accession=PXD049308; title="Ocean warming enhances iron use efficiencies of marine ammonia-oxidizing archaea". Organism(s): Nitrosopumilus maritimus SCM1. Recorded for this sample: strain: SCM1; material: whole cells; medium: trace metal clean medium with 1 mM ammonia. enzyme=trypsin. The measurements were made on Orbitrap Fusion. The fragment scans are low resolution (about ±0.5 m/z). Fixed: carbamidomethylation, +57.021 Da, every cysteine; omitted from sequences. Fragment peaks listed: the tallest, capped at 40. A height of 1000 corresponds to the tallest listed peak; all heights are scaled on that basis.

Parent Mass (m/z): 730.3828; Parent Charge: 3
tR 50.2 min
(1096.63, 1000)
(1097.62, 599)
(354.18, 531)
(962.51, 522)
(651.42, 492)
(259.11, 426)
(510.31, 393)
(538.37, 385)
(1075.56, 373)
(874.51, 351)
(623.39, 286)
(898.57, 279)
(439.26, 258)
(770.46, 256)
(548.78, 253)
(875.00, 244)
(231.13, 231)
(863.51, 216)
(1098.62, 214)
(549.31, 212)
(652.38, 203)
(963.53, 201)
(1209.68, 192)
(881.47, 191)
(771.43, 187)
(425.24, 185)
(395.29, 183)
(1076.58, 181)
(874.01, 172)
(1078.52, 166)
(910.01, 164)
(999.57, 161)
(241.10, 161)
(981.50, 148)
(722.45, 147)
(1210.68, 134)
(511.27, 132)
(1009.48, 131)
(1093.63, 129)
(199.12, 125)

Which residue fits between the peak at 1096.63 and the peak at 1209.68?
A difference of 113.05 is observed; it matches leucine or isoleucine (L/I), residue mass 113.08.

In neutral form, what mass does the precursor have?
The neutral mass is 2188.127 Da, from (m/z − 1.00728) × 3.

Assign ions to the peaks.
395.29 y3 +FTK, 510.31 y4 +D, 623.39 y5 +L, 770.46 y6 +F, 898.57 y7 +Q, 999.57 y8 +T, 1096.63 y9 +P, 548.78 y9²⁺, 1209.68 y10 +L, 874.01 y15²⁺, 259.11 b2 +EE, 881.47 b8, 1093.63 b10 +VL, 981.50 y8-H2O, 241.10 b2-H2O, 354.18 b3-H2O, 425.24 b4-H2O, 863.51 b8-H2O, 1075.56 b10-H2O, 538.37 b10-H2O²⁺, 231.13 a2 or y2-NH3, 962.51 b17-H2O²⁺ or b9-H2O, 511.27 y4 iso1, 1076.58 b10-H2O iso1, 1097.62 y9 iso1, 1210.68 y10 iso1

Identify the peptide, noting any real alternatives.
EELAPGHFVLPTQFLDFTK
ID confidence: 0.99

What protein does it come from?
S-methyl-5'-thioadenosine phosphorylase (mtnP, A9A3N5), residues 95 to 113.

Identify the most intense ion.
The ion at m/z 1096.63 is y9, corresponding to the last 9 residues (PTQFLDFTK), charge 1+.